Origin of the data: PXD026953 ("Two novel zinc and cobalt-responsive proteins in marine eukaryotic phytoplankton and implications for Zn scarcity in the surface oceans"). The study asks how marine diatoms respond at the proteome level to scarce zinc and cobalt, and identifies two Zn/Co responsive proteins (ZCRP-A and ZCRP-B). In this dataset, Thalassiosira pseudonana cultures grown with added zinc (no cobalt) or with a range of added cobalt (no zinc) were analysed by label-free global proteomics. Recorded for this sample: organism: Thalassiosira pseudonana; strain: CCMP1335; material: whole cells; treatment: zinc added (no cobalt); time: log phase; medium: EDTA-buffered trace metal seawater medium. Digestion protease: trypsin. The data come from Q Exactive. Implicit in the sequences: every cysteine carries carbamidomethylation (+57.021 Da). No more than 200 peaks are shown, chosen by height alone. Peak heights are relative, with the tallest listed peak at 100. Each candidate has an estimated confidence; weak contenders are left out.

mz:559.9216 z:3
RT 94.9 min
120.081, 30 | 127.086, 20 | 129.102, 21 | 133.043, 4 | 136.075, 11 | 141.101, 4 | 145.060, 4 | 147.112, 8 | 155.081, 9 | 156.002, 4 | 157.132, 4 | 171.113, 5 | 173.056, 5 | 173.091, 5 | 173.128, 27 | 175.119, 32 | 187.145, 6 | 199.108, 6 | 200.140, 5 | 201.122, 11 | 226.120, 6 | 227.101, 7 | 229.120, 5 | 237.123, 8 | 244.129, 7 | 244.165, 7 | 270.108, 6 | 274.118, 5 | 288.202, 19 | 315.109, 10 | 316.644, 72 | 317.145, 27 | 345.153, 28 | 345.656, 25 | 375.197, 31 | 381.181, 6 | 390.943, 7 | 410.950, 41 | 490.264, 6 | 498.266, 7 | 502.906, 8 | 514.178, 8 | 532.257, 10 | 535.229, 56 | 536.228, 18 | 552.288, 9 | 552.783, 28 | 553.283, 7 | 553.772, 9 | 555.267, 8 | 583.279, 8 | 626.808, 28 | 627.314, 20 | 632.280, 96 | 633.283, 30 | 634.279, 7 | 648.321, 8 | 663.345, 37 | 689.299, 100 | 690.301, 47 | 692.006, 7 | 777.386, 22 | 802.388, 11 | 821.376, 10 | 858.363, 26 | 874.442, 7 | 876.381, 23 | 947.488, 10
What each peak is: 175.119 y1, 375.197 y3, 535.229 y4, 632.280 y5, 316.644 y5^2, 689.299 y6, 345.153 y6^2, 802.388 y7, 173.056 b2, 270.108 b3, 514.178 b5, 876.381 b8, 858.363 b8-H2O, 145.060 a2, 127.086 GP-CO internal, 155.081 GP internal, 171.113 LG internal, 173.128 SL-CO internal, 199.108 PE-CO internal, 201.122 SL internal, 227.101 PE internal, 244.129 DK internal, 315.109 GPC internal, 120.081 Imm-F, 133.043 Imm-C(cam), 317.145 y5^2 M+1, 345.656 y6^2 M+1, 536.228 y4 M+1, 633.283 y5 M+1, 690.301 y6 M+1
Top hit: DGPEDKFSLGPCAER (very strong, 99%)
Chemical formula: C70H108N20O26S; Calculated monoisotopic mass: 1676.7464 Da; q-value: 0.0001; Measured neutral mass: 1676.743 Da; Stretches of unproven order: D1-G2, E4-D5, K6-S8, A13-E14